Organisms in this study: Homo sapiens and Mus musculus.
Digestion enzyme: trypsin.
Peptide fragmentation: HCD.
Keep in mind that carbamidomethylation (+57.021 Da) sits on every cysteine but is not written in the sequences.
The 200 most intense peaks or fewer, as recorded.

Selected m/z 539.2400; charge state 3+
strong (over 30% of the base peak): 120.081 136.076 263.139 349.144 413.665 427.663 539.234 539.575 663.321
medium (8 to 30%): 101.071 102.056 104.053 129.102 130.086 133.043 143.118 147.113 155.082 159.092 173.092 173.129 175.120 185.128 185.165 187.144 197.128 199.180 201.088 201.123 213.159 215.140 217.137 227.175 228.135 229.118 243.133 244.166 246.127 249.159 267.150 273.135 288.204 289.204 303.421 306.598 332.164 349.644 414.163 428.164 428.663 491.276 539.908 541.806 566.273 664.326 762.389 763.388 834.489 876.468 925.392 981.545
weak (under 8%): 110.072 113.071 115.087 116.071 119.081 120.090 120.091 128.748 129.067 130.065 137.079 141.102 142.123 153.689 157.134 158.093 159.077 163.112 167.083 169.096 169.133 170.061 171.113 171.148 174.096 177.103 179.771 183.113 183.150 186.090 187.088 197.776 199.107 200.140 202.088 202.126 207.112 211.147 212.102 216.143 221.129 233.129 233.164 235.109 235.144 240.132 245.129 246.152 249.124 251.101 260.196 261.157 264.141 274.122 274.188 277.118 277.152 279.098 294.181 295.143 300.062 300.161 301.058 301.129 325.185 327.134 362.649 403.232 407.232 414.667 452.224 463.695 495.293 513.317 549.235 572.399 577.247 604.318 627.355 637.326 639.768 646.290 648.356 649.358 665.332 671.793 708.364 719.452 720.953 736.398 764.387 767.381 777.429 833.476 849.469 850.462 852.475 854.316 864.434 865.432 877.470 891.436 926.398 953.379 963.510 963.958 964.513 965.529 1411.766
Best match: CLWNIEVPNNYR with a calcium ion in place of two protons (+37.947 Da) (unlocalised)
Probability: 0.90
Fragment ions: 663.32 -> y5, 136.08 -> imm Y, 539.23 -> p+++, 175.12 -> y1, 664.33 -> y5 iso1, 566.27 -> y4, 159.09 -> imm W, 246.13 -> a2, 332.16 -> y5++, 762.39 -> y6, 925.39 -> a7, 133.04 -> a1, 158.09 -> y1-NH3, 452.22 -> y3, 953.38 -> b7, 549.24 -> y4-NH3, 137.08 -> imm Y iso1, 646.29 -> y5-NH3, 274.12 -> b2, 671.79 -> y10++, 854.32 -> b6, 665.33 -> y5 iso2, 926.40 -> a7 iso1